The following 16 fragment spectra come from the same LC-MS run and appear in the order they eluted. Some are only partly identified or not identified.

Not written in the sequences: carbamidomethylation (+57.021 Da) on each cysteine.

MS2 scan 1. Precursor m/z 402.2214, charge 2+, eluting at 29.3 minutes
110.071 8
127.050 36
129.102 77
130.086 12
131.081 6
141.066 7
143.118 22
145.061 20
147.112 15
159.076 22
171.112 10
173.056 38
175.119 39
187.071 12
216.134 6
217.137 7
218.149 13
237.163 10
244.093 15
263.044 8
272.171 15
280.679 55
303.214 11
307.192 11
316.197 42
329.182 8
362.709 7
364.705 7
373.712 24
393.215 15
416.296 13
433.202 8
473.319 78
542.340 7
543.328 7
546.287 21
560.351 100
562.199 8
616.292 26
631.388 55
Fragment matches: 131.081 [int(AS-CO)] | 141.066 [int(AS-H2O)] | 143.118 [int(GL-CO)] | 145.061 [a2] | 159.076 [int(AS)] | 171.112 [int(GL)] | 173.056 [b2] | 175.119 [y1] | 187.071 [int(DA)] | 237.163 [y4 2+] | 244.093 [b3] | 280.679 [y5 2+] | 303.214 [y2] | 307.192 [y6-H2O 2+] | 316.197 [y6 2+] | 329.182 [int(ASGL)] | 364.705 [y7-H2O 2+] | 373.712 [y7 2+] | 393.215 [prec-H2O 2+] | 416.296 [y3] | 473.319 [y4] | 542.340 [y5-H2O] | 543.328 [y5-NH3] | 560.351 [y5] | 631.388 [y6]
Assignment: GDASGLKR (prob. 0.99)
Calculated mass: 802.4297 Da
Explained intensity: 70%
Observed mass: 802.428 Da

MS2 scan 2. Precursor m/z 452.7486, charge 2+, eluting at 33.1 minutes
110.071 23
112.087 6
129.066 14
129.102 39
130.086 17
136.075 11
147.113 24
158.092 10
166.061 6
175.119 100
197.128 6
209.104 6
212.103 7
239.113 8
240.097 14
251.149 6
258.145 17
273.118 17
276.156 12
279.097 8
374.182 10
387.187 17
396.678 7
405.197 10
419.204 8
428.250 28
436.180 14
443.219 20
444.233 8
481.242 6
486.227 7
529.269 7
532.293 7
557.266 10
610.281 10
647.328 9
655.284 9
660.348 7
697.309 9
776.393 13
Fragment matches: 129.102 [y1-H2O] | 130.086 [y1-NH3] | 136.075 [immonium Y] | 147.113 [y1] | 428.250 [y4] | 444.233 [prec-NH3 2+] | 557.266 [b5-NH3] | 776.393 [y7]
Assignment: KGYQPPSK (prob. 0.90)
Calculated mass: 903.4814 Da
Explained intensity: 27%
Observed mass: 903.483 Da

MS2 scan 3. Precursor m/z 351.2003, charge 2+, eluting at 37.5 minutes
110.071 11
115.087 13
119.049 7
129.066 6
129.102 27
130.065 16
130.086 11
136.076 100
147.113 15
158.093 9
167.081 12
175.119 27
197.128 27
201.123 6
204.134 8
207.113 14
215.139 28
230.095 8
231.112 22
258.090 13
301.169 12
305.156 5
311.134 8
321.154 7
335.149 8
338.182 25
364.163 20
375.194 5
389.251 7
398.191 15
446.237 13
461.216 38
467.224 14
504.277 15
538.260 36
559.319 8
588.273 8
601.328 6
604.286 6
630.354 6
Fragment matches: 115.087 [a2] | 158.093 [y1-NH3] | 175.119 [y1] | 375.194 [y3] | 446.237 [y4] | 559.319 [y5] | 630.354 [y6]
Assignment: AALAAER (prob. 0.85); else something else (prob. 0.15)
Calculated mass: 700.3868 Da
Explained intensity: 13%
Observed mass: 700.386 Da

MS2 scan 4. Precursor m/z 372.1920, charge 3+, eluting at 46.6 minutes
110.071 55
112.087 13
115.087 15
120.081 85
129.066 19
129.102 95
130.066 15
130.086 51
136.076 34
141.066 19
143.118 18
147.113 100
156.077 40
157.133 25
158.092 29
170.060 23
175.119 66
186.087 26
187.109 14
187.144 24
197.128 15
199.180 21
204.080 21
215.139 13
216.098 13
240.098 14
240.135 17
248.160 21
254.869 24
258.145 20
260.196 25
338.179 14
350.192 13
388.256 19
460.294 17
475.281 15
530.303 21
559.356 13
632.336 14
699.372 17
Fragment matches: 110.071 [immonium H] | 129.102 [y1-H2O] | 130.086 [y1-NH3] | 147.113 [y1] | 204.080 [a2] | 248.160 [y2] | 338.179 [int(LSH)] | 350.192 [y6 2+] | 475.281 [y4] | 699.372 [y6]
Assignment: ACALSHINTK (prob. 0.90)
Calculated mass: 1113.5601 Da
Explained intensity: 36%
Observed mass: 1113.554 Da

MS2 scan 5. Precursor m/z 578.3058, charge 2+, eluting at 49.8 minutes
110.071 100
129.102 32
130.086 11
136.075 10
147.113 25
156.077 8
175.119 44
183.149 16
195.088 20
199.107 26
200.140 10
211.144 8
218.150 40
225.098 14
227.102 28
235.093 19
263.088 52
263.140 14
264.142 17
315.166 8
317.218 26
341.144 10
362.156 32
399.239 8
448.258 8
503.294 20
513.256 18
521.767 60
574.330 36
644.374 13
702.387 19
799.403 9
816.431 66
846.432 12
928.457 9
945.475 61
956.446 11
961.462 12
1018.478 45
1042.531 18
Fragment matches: 175.119 [y1] | 183.149 [a2] | 211.144 [b2] | 341.144 [int(PEN)] | 503.294 [y4] | 513.256 [y9-NH3 2+] | 521.767 [y9 2+] | 574.330 [y5] | 702.387 [y6] | 799.403 [y7-NH3] | 816.431 [y7] | 945.475 [y8] | 1042.531 [y9]
Assignment: LPENQATQVR (prob. 0.90)
Calculated mass: 1154.6044 Da
Explained intensity: 39%
Observed mass: 1154.597 Da

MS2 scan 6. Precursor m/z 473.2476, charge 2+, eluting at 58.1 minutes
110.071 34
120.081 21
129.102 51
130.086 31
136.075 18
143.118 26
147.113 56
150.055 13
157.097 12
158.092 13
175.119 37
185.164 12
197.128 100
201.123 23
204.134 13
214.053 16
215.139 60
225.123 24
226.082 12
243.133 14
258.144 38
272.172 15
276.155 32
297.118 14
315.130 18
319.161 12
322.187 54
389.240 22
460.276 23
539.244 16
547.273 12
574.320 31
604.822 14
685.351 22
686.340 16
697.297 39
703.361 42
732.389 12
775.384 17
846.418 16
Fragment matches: 129.102 [y1-H2O] | 130.086 [y1-NH3] | 147.113 [y1] | 215.139 [a2] | 225.123 [b2-H2O] | 243.133 [b2] | 258.144 [y2-H2O] | 276.155 [y2] | 297.118 [int(ENA-H2O)] | 315.130 [int(ENA)] | 389.240 [y3] | 460.276 [y4] | 539.244 [b5-H2O] | 574.320 [y5] | 685.351 [y6-H2O] | 686.340 [y6-NH3] | 703.361 [y6]
Assignment: ELENALEK (prob. 0.99)
Calculated mass: 944.4815 Da
Explained intensity: 48%
Observed mass: 944.481 Da

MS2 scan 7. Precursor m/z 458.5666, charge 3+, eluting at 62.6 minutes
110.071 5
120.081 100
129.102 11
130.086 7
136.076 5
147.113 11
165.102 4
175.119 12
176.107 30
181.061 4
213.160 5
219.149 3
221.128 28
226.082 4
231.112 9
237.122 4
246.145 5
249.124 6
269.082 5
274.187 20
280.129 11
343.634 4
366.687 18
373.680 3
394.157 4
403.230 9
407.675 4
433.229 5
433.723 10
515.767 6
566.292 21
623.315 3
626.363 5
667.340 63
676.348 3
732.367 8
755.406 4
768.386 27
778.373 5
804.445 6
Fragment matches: 110.071 [immonium H] | 129.102 [y1-H2O] | 130.086 [y1-NH3] | 147.113 [y1] | 226.082 [b2-NH3] | 515.767 [y9 2+] | 566.292 [y10 2+] | 623.315 [y11 2+]
Assignment: QNTHGIQM(+15.99)TSIK (prob. 0.90)
Calculated mass: 1372.6769 Da
Explained intensity: 14%
Observed mass: 1372.678 Da

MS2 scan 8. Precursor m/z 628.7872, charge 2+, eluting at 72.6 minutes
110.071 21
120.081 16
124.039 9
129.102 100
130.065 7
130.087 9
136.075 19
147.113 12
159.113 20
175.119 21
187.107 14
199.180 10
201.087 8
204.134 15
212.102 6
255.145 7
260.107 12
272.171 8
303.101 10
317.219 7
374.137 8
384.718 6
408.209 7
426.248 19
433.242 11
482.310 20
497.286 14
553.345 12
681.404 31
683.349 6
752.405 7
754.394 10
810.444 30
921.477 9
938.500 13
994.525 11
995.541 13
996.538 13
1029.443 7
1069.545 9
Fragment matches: 175.119 [y1] | 303.101 [b2] | 374.137 [b3] | 426.248 [y4] | 497.286 [y5] | 683.349 [y7] | 754.394 [y8]
Assignment: (+42.01)-MEAEAADAPPGR (prob. 0.90)
Calculated mass: 1255.5503 Da
Explained intensity: 15%
Observed mass: 1255.560 Da

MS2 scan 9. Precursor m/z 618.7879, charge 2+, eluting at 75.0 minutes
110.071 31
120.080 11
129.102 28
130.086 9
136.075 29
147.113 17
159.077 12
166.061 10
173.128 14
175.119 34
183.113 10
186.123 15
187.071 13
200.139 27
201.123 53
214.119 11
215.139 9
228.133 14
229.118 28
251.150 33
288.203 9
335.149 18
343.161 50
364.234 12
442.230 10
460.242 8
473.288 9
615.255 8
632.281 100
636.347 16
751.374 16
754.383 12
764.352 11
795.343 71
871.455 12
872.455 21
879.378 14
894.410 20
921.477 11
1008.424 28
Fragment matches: 136.075 [immonium Y] | 175.119 [y1] | 186.123 [int(NV-CO)] | 200.139 [int(LN-CO)] | 201.123 [a2] | 214.119 [int(NV)] | 228.133 [int(LN)] | 229.118 [b2] | 335.149 [y2] | 343.161 [b3] | 442.230 [b4] | 615.255 [y5-NH3] | 632.281 [y5] | 795.343 [y6] | 894.410 [y7]
Assignment: DLNVYPAECR (prob. 0.99)
Calculated mass: 1235.5605 Da
Explained intensity: 56%
Observed mass: 1235.561 Da

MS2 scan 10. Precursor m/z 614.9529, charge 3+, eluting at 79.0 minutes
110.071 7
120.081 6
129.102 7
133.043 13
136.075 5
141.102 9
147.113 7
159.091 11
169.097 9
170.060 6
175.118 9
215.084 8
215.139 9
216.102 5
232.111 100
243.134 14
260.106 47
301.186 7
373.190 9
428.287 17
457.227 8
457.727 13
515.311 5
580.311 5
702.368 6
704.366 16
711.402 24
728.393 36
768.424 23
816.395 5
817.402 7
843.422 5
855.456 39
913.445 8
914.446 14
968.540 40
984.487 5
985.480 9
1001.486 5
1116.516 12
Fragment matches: 120.081 [immonium F] | 133.043 [immonium C(cam)] | 159.091 [immonium W] | 175.118 [y1] | 704.366 [y6] | 1001.486 [y9-NH3]
Assignment: WETFCTNSLGETNKR (prob. 0.60); else something else (prob. 0.40)
Observed mass: 1841.837 Da

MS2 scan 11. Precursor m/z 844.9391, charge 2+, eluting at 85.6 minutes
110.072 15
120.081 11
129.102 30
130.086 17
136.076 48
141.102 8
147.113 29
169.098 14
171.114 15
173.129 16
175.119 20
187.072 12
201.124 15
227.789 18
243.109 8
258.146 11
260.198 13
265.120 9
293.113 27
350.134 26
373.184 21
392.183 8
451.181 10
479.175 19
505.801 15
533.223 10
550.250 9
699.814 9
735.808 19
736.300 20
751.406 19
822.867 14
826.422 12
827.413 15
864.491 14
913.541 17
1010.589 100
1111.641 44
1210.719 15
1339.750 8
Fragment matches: 129.102 [y1-H2O] | 130.086 [y1-NH3] | 136.076 [immonium Y] | 147.113 [y1] | 173.129 [int(VT-CO)] | 187.072 [b2] | 201.124 [int(VT)] | 260.198 [y2] | 265.120 [int(EY-CO)] | 293.113 [int(EY)] | 350.134 [b3] | 392.183 [int(YEV)] | 451.181 [a4] | 479.175 [b4] | 505.801 [y9 2+] | 913.541 [y8] | 1010.589 [y9] | 1111.641 [y10] | 1210.719 [y11] | 1339.750 [y12]
Assignment: GEYEVTPPKLEGELK (prob. 0.99)
Calculated mass: 1687.8669 Da
Explained intensity: 63%
Observed mass: 1687.864 Da

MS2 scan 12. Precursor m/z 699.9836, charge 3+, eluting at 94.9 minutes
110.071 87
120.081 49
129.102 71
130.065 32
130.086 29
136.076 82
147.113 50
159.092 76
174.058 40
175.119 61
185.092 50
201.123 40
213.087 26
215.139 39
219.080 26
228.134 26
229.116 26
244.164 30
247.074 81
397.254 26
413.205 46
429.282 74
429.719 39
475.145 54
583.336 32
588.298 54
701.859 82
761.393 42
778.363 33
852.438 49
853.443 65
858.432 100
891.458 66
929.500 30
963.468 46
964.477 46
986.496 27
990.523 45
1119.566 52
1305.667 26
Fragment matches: 110.071 [immonium H] | 129.102 [y1-H2O] | 130.086 [y1-NH3] | 147.113 [y1] | 159.092 [immonium W] | 219.080 [a2] | 247.074 [b2] | 397.254 [y3] | 583.336 [y4] | 852.438 [y7] | 963.468 [y8-NH3] | 964.477 [y8-NH3 iso1]
Assignment: MDINAPDM(+15.99)DVQGPDWHLK (prob. 0.90)
Calculated mass: 2096.9296 Da
Explained intensity: 32%
Observed mass: 2096.929 Da

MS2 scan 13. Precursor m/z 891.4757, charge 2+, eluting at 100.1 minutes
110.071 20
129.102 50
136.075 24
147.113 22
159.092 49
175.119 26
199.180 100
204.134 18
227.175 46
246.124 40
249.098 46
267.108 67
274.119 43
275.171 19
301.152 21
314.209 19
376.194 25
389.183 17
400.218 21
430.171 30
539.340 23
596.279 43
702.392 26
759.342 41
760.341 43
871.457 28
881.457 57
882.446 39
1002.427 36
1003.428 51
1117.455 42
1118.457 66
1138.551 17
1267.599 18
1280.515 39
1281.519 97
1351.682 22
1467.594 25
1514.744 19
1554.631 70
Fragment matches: 129.102 [y1-H2O] | 147.113 [y1] | 400.218 [b4] | 871.457 [y8]
Assignment: VKGDVDLALPNVEGDLK (prob. 0.60); else something else (prob. 0.40)
Observed mass: 1780.937 Da
Another precursor seems to contribute: LISWYDNEYGYSNR/2 at m/z 890.40, with 175.119 [y1] | 227.175 [b2] | 314.209 [b3] | 376.194 [y3] | 596.279 [y5] | 759.342 [y6] | 1002.427 [y8] | 1117.455 [y9] | 1280.515 [y10]

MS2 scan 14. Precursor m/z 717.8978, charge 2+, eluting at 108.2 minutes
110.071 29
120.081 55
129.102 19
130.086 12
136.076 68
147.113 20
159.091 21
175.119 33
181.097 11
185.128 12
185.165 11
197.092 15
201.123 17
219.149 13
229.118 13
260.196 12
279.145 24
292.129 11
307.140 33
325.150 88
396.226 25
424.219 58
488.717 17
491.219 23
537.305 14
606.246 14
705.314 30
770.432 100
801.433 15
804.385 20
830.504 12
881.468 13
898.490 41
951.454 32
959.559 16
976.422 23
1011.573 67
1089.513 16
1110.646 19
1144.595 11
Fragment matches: 129.102 [y1-H2O] | 130.086 [y1-NH3] | 136.076 [immonium Y] | 147.113 [y1] | 185.128 [b2] | 260.196 [y2] | 830.504 [y8] | 959.559 [y9]
Assignment: LAYQESEVAALLK (prob. 0.90)
Calculated mass: 1433.7766 Da
Explained intensity: 16%
Observed mass: 1433.781 Da

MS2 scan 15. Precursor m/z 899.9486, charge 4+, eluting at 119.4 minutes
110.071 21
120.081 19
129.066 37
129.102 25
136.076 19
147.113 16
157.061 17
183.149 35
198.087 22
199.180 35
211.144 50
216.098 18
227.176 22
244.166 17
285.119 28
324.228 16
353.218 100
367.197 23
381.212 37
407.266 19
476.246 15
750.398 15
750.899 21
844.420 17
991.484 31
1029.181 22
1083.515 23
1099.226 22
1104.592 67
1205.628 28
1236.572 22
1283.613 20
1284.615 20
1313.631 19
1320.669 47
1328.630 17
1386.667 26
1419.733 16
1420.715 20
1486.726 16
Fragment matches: 110.071 [immonium H] | 120.081 [immonium F] | 129.066 [b2] | 129.102 [y1-H2O] | 136.076 [immonium Y] | 147.113 [y1] | 198.087 [b3-H2O] | 216.098 [b3] | 285.119 [b4-H2O] | 324.228 [int(PLI)] | 476.246 [y4] | 844.420 [y15 2+] | 1283.613 [y11] | 1284.615 [y11 iso1]
Assignment: GASSPLITVFTDDKGAYSVGPLHSDLEYTVNSQK (prob. 0.60); else something else (prob. 0.40)
Observed mass: 3595.765 Da

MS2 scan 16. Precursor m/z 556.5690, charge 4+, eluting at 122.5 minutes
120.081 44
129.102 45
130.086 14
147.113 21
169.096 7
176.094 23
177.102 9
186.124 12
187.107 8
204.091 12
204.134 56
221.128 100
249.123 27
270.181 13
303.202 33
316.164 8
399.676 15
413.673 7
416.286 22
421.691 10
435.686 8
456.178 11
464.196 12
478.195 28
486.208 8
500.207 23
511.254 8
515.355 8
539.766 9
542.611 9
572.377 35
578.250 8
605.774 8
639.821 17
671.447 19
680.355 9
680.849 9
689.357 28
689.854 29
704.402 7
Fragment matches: 120.081 [immonium F] | 129.102 [y1-H2O] | 130.086 [y1-NH3] | 147.113 [y1] | 704.402 [b6]
Assignment: LKPAFFLESVDAHLQIGPLK (prob. 0.60); else something else (prob. 0.40)
Observed mass: 2222.247 Da

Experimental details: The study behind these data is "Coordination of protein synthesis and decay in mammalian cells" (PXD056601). The origin of the sample is Mus musculus. The study asks how changes in global protein synthesis rates alter protein degradation and dilution rates in mammalian cells. It combines live-cell imaging and modelling with label-free proteomics of mouse fibroblasts (NIH/3T3) and mouse embryonic stem cells (CGR8) treated with cycloheximide or DMSO vehicle. Proteins were subjected to digestion with trypsin. Spectra were recorded on Orbitrap Exploris 480 using HCD fragmentation.